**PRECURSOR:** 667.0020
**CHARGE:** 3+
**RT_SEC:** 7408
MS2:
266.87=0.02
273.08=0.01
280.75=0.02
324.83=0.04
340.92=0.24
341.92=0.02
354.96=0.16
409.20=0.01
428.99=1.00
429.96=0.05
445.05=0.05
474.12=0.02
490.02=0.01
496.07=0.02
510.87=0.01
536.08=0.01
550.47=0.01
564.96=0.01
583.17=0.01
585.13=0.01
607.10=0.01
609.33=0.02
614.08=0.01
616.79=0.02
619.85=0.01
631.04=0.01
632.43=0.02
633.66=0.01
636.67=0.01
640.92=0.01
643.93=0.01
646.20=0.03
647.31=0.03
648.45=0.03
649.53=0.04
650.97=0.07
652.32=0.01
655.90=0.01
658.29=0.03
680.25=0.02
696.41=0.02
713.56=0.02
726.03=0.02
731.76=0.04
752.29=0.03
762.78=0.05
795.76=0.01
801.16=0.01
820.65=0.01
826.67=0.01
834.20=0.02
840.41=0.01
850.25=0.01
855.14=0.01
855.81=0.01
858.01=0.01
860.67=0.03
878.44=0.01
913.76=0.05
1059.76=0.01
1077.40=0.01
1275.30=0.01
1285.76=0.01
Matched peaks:
496.07  y4
609.33  y5 +L
680.25  y6 +A
340.92  y6 2+
647.31  y12 2+
726.03  y14 2+ +SA
913.76  y17 2+ +DLM[+15.9949]
752.29  b14 2+
Possible sequences: {"[+42.0106]-MDLM[+15.9949]SALSLGELALSFSR": "60%", "[+42.0106]-M[+15.9949]DLMSALSLGELALSFSR": "30%"}
These differ only in where the modification sits.

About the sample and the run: The protein sample was treated with trypsin for digestion. Fragmentation = CID. Fragment m/z values are accurate only to about 0.5.